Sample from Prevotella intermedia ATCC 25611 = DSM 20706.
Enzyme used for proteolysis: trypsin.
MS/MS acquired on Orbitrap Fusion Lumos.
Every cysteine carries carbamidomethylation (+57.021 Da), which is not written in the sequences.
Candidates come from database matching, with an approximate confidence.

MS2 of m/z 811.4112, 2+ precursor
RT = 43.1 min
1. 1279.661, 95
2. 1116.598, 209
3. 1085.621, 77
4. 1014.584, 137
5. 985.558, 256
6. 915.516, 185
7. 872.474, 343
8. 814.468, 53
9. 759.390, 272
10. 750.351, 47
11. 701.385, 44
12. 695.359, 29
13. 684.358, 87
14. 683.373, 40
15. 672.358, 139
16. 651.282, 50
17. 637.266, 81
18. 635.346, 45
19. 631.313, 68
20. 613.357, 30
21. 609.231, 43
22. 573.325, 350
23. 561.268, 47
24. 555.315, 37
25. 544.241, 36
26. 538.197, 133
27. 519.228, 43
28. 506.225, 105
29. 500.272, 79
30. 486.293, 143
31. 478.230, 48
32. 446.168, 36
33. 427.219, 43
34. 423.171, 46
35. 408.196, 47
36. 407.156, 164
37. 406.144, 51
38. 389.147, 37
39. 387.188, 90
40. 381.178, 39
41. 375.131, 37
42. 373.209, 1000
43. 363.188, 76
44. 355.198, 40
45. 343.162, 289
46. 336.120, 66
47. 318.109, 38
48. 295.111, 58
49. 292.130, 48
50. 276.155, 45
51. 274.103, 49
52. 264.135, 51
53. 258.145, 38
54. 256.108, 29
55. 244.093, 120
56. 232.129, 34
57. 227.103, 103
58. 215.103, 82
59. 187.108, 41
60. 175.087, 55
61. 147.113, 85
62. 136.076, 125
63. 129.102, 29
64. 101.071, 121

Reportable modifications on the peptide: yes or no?
Modifications to report: none.

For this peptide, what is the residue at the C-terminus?
Lysine (K).

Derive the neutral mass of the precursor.
The value is 1620.808 Da, the product of (m/z − 1.00728) and 2.

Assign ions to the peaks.
y1 +K = 147.11, y2 +E = 276.16, y3 +P = 373.21, y4 +I = 486.29, y6 +GE = 672.36, y7 +S = 759.39, y8 +L = 872.47, y9 +I = 985.56, y10 +M = 1116.60, y11 +Y = 1279.66, b2 +VD = 215.10, b3 +Q = 343.16, b4 +Y = 506.23, b5 +M = 637.27, b6 +I = 750.35, y1-H2O = 129.10, y2-H2O = 258.15, y3-H2O = 355.20, y12-H2O++ = 695.36, a2 = 187.11, a4 = 478.23, int PE = 227.10, int DQ = 244.09, int QY-CO = 264.14, int SGE = 274.10, int QY = 292.13, int YM = 295.11, int LSGE = 387.19, int DQY = 407.16, int YMI = 408.20, int QYM = 423.17, int DQYM = 538.20, immonium Q = 101.07, immonium Y = 136.08

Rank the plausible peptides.
VDQYMILSGEIPEK
Estimated confidence: 99%

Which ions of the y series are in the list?
y1, y2, y3, y4, y6, y7, y8, y9, y10 and y11.